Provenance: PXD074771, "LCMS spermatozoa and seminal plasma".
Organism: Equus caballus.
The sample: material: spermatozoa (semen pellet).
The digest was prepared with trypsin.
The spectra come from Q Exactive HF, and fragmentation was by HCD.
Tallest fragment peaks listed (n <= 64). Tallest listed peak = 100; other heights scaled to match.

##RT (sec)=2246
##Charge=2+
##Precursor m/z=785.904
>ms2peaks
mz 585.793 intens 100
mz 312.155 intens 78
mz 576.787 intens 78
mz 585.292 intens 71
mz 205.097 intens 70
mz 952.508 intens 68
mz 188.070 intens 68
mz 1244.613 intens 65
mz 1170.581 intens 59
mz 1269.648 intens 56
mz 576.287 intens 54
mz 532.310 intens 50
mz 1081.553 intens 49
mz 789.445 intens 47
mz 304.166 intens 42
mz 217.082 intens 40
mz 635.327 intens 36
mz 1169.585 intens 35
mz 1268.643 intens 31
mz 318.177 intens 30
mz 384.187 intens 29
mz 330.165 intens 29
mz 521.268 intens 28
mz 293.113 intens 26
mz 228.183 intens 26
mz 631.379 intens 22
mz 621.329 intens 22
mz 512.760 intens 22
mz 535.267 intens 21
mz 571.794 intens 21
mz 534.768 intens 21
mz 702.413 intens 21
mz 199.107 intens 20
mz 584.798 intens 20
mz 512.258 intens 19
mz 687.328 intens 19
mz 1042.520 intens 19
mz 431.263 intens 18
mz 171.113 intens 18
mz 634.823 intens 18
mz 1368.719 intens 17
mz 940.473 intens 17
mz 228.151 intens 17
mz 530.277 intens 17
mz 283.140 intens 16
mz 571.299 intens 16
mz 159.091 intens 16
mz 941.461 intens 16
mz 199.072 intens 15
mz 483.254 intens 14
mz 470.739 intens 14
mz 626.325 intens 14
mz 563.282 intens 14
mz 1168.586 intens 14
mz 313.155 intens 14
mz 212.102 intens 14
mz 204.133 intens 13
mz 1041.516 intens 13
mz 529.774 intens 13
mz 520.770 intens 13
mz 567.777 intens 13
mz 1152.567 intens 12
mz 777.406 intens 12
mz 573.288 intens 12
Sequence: TPNAVVGHYTQVVW (almost certain, 99%)
Explained intensity: 34%
Bond coverage: 8 of 13
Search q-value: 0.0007
Termini: one end was not made by the enzyme
Peak identities:
* 205.10 = y1+
* 304.17 = y2+
* 199.11 = b2+
* 313.16 = b3+
* 384.19 = b4+
* 483.25 = b5+
* 520.77 = b10++
* 1168.59 = b11+
* 584.80 = b11++
* 1170.58 = y10-NH3+
* 585.79 = y10-NH3++
* 621.33 = b7-H2O+
* 512.26 = b10-NH3++
* 576.29 = b11-NH3++
* 171.11 = a2+
* 777.41 = p-NH3++
* 283.14 = internal PNA
* 159.09 = immonium W
* 512.76 = b10-NH3++ 13C
* 576.79 = b11-NH3++ 13C